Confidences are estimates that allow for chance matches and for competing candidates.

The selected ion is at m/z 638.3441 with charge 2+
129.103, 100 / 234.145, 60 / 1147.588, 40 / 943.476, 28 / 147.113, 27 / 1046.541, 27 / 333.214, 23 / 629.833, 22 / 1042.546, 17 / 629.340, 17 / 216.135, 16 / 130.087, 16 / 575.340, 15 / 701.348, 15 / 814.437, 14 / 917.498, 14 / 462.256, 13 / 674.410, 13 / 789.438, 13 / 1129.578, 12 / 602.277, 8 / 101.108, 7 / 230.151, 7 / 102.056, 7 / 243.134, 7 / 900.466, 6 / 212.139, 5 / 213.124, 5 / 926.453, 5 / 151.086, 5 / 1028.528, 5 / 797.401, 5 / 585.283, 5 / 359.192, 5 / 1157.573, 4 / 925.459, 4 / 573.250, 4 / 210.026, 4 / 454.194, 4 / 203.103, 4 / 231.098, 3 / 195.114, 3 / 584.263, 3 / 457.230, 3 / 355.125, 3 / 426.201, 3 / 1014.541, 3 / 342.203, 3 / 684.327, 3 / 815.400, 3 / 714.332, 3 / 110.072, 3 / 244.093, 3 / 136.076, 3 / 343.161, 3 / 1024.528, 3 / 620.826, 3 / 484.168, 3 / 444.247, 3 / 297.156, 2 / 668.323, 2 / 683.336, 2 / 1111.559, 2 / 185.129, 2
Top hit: KTEQDVLEVSK [99%]
Formula: C54H94N14O21 | Mass error: +1.4 ppm | Bond coverage: 10 of 10 | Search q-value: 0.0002 | Protein: Osmiophilic body protein G377 (PF3D7_1250100, Q8I4T3) | Residues: 166-176 | Species: Plasmodium falciparum | Residues whose order the peaks leave open: none
Ions assigned: 101.108 -> a1; 102.056 -> immonium E; 129.103 -> y1-H2O; 130.087 -> y1-NH3; 147.113 -> y1; 203.103 -> TE-CO internal; 212.139 -> b2-H2O; 213.124 -> b2-NH3; 216.135 -> y2-H2O; 230.151 -> b2; 231.098 -> TE internal; 234.145 -> y2; 243.134 -> LE internal; 244.093 -> QD internal; 333.214 -> y3; 342.203 -> VLE internal; 343.161 -> QDV internal; 359.192 -> b3; 444.247 -> y4-H2O; 457.230 -> DVLE internal; 462.256 -> y4; 575.340 -> y5; 584.263 -> b5-H2O; 602.277 -> b5; 629.340 -> parent-H2O(2+); 629.833 -> parent-NH3(2+); 674.410 -> y6; 683.336 -> b6-H2O; 684.327 -> b6-NH3; 701.348 -> b6; 789.438 -> y7; 797.401 -> b7-NH3; 814.437 -> b7; 900.466 -> y8-NH3; 917.498 -> y8; 925.459 -> b8-H2O; 926.453 -> b8-NH3; 943.476 -> b8; 1024.528 -> b9-H2O; 1028.528 -> y9-H2O; 1042.546 -> b9; 1046.541 -> y9; 1111.559 -> b10-H2O; 1129.578 -> b10; 1147.588 -> y10

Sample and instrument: The sample originates from Plasmodium falciparum 3D7. Sample details: strain: 3D7; material: gametocytes; extract: acid-extracted histones, in-gel digest. Digestion protease: trypsin. Acquisition was done on Q Exactive Plus.